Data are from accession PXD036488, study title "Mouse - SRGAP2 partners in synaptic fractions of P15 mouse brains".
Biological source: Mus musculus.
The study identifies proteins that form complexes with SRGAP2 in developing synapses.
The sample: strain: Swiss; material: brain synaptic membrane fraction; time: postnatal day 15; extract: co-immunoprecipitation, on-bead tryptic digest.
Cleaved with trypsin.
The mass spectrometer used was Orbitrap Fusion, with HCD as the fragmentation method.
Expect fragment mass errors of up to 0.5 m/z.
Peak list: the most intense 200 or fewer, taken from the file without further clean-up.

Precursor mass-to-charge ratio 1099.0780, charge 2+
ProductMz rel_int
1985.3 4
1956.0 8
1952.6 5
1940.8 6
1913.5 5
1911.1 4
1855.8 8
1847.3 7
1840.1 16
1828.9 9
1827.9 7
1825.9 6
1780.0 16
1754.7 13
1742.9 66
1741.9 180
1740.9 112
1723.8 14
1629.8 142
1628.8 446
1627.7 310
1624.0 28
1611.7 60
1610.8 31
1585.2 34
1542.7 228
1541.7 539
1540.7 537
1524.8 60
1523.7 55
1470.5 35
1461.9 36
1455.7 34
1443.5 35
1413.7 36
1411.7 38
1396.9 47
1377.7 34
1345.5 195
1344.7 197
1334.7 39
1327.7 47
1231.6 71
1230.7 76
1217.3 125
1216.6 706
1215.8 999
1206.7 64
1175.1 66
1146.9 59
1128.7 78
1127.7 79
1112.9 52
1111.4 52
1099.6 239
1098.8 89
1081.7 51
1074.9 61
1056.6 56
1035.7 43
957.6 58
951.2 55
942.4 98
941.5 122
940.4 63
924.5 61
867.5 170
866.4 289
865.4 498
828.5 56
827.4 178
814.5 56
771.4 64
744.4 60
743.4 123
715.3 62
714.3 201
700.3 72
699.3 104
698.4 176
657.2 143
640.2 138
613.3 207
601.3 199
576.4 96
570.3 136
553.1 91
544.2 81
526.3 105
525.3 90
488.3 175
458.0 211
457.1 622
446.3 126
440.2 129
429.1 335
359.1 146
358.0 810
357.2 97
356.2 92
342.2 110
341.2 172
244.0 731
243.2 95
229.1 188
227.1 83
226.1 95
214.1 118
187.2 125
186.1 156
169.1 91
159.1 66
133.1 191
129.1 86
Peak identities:
y4: 488.3
y5: 601.3
y6: 714.3
y7: 827.4
y8: 941.5
y9: 1127.7
y10: 1230.7
y11: 1344.7
y13: 1540.7
y14: 1627.7
y14²⁺: 814.5
y15: 1740.9
b2: 244.0
b3: 358.0
b4: 457.1
b5: 570.3
b6: 657.2
y2-NH3: 229.1
y3-H2O: 356.2
y3-NH3: 357.2
y8-NH3: 924.5
y11-NH3: 1327.7
y13-NH3: 1523.7
y14-NH3: 1610.8
b2-H2O: 226.1
b4-NH3: 440.2
b5-NH3: 553.1
b6-NH3: 640.2
a4: 429.1
a13: 1455.7
imm(W): 159.1
b3+i: 359.1
b4+i: 458.0
y6+i: 715.3
y7+i: 828.5
y10+i: 1231.6
y11+i: 1345.5
y13-NH3+i: 1524.8
y13+i: 1541.7
Ranking:
1) DQNVLSPVNCWNLLLNQVK, probability 0.99
Molecular formula: C97H157N27O29S
Mass error: +2.4 ppm
Explained intensity: 48%
Cleavages seen: 13 of 18
From protein: SLIT-ROBO Rho GTPase-activating protein 2 (Srgap2, Q91Z67)
Protein positions: 89-107
Observed mass: 2196.141 Da
Residues whose order the peaks leave open: D1-Q2, P7-V8, N16-K19